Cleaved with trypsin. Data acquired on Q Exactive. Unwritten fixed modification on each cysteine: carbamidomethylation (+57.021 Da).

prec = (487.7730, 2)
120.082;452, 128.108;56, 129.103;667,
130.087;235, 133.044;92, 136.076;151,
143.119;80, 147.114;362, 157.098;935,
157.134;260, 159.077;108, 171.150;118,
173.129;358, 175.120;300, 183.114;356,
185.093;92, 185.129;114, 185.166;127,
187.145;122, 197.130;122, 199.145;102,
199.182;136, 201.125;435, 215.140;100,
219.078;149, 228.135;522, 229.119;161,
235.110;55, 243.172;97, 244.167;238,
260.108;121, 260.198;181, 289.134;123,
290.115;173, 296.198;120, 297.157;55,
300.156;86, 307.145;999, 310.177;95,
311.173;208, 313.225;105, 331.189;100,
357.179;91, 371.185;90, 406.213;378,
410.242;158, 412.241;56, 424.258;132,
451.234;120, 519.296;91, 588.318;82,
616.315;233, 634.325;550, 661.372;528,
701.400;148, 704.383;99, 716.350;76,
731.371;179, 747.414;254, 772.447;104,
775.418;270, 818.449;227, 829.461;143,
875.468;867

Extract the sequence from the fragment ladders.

The uncharged mass of the precursor at m/z 487.7730 (2+) is 973.531 Da.

The y-ion series, read from the C-terminus, with a start of 19.018 (water plus a proton):
y1 147.114: +128.096 = K
y2 307.145: +160.031 = C(+57.02)
y3 406.213: +99.068 = V
y4 519.296: +113.083 = L/I
y5 634.325: +115.029 = a mass that would fit D
y6 747.414: +113.089 = L/I
y7 818.449: +71.035 = A
y8 875.468: +57.019 = G
What is left from the last y ion to MH+: 99.07 = V

b series read N-terminus first; origin at a proton (1.007):
b ion 157.098: +156.091 = a gap that may be R, or G + V (this step gives no order)
b ion 228.135: +71.037 = A

Result: VGAL{115.029}LVCK, incomplete where a mass is shown. Leu and Ile weigh the same, so both are written L.

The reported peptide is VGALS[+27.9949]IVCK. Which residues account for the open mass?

115.029 Da is S[+27.9949], whose residues add up to 115.027.
Peptide mass: 973.527 Da (calculated).

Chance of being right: 90%
Peaks accounted for:
m/z 129.103: a2
m/z 130.087: y1-NH3
m/z 133.044: Imm-C(cam)
m/z 147.114: y1
m/z 157.098: b2
m/z 157.134: int(AL-CO)
m/z 185.129: int(AL)
m/z 201.125: int(LS[+27.9949]-CO)
m/z 228.135: b3
m/z 229.119: int(LS[+27.9949])
m/z 260.108: int(VC)
m/z 289.134: y2-H2O
m/z 290.115: y2-NH3
m/z 300.156: int(ALS[+27.9949])
m/z 307.145: y2
m/z 357.179: int(GALS[+27.9949])
m/z 406.213: y3
m/z 519.296: y4
m/z 616.315: y5-H2O
m/z 634.325: y5
m/z 747.414: y6
m/z 818.449: y7
m/z 875.468: y8